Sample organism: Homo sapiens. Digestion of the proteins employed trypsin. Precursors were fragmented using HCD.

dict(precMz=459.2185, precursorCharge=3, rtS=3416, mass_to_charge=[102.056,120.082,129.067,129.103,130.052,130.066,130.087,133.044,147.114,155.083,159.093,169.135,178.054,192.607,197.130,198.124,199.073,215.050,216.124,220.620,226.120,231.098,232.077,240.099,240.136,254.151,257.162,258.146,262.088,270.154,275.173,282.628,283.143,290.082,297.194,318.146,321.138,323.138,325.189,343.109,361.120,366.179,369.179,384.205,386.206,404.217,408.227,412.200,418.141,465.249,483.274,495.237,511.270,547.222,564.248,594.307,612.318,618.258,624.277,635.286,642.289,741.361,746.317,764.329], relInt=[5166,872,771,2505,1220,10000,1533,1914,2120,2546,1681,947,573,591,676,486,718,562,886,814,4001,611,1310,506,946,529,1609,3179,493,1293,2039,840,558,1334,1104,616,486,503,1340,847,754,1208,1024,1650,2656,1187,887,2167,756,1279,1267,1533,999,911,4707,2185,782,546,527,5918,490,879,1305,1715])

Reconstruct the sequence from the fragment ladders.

The uncharged mass of the precursor at m/z 459.2185 (3+) is 1374.634 Da.

In the y series, reading runs from the C-terminus and begins at water plus a proton (19.018):
y1 147.114: +128.096 = K
y2 275.173: +128.059 = Q
y3 404.217: +129.044 = E
y4 564.248: +160.031 = C(+57.02)
y5 635.286: +71.038 = A
y6 764.329: +129.043 = E
From the final y ion to the full peptide (MH+): 611.31 = an unresolved gap

b ladder as read from the N-terminus, with a proton (1.007) as the base:
b2 197.130: +196.123 = perhaps P + V (order unknown)
b3 254.151: +57.021 = G
b4 325.189: +71.038 = A
b5 511.270: +186.081 = W
b6 612.318: +101.048 = T
b7 741.361: +129.043 = E

Result: [196.123 Da]GAWTEAC[Carbamidomethyl]EQK, incomplete where a mass is shown.

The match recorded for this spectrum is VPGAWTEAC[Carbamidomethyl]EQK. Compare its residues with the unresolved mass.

The gap of 196.123 is VP, calculated 196.121.
Peptide mass: 1374.624 Da (calculated).

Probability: 0.99
Identified fragments: 635.29 is y5; 102.06 is imm E; 564.25 is y4; 226.12 is internal PGA; 258.15 is y2-NH3; 386.21 is y3-H2O; 155.08 is internal PG; 129.10 is y1-H2O; 594.31 is b6-H2O; 412.20 is internal PGAW; 147.11 is y1; 275.17 is y2; 133.04 is imm C(cam); 764.33 is y6; 159.09 is imm W; 257.16 is y2-H2O; 130.09 is y1-NH3; 325.19 is b4; 290.08 is internal C[Carbamidomethyl]E; 232.08 is internal AC[Carbamidomethyl]; 746.32 is y6-H2O; 483.27 is a5; 404.22 is y3; 297.19 is a4; 511.27 is b5; 169.14 is a2; 547.22 is y4-NH3; 741.36 is b7; 343.11 is internal EAC[Carbamidomethyl]-H2O; 282.63 is y4++; 612.32 is b6; 129.07 is internal GA; 418.14 is internal C[Carbamidomethyl]EQ; 361.12 is internal EAC[Carbamidomethyl]; 197.13 is b2; 318.15 is y5++; 231.10 is internal TE; 618.26 is y5-NH3; 254.15 is b3; 262.09 is internal C[Carbamidomethyl]E-CO; 642.29 is internal PGAWTE